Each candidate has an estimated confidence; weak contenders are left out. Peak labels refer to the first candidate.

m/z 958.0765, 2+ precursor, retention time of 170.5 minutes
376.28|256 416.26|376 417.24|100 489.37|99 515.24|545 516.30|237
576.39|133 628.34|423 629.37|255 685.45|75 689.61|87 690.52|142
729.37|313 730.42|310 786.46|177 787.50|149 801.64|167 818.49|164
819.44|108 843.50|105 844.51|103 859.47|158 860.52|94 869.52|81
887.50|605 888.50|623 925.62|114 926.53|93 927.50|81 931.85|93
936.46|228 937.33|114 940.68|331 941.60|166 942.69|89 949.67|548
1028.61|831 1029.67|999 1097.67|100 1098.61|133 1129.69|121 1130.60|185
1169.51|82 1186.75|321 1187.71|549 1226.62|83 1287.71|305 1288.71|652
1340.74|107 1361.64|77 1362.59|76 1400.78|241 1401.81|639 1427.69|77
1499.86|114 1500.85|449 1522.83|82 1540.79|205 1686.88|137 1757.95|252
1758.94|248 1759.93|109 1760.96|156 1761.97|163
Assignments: 376.28 y(1) | 489.37 y(2) | 576.39 y(3) | 690.52 y(4) | 818.49 y(5) | 1028.61 y(7) | 1129.69 y(8) | 1186.75 y(9) | 1287.71 y(10) | 1400.78 y(11) | 1499.86 y(12) | 416.26 b(1) | 515.24 b(2) | 628.34 b(3) | 729.37 b(4) | 786.46 b(5) | 887.50 b(6) | 1097.67 b(8) | 869.52 b(6)-H2O | 1522.83 b(12)-NH3 | 859.47 a(6) | 417.24 b(1) isotope | 516.30 b(2) isotope | 819.44 y(5) isotope
Interpretation: [TMT6plex]-WVLTGTPIQNSLK[TMT6plex]
Posterior probability: 0.99
PTMs: a TMT 6/10/11-plex tag on the N-terminus and a TMT 6/10/11-plex tag on K13; Precursor error: +2.1 ppm; Matched intensity: 40%; Cleavages seen: 11 of 12; Species: Homo sapiens; Observed mass: 1914.138 Da

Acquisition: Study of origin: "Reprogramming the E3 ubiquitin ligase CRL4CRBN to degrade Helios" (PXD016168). The specimen is from Homo sapiens. Experimental condition: run type: fraction series; strain: Jurkat; material: cells; health: T-cell acute lymphoblastic leukemia cell line; time: 4 hours; tmt channels: vehicle (DMSO) x3, ALV1 1 µM, ALV2 1 µM; fraction: 6. The protease here was trypsin. Which instrument and fragmentation? Orbitrap Fusion Lumos and CID. Low-resolution MS/MS; allow 0.5 m/z on fragment masses.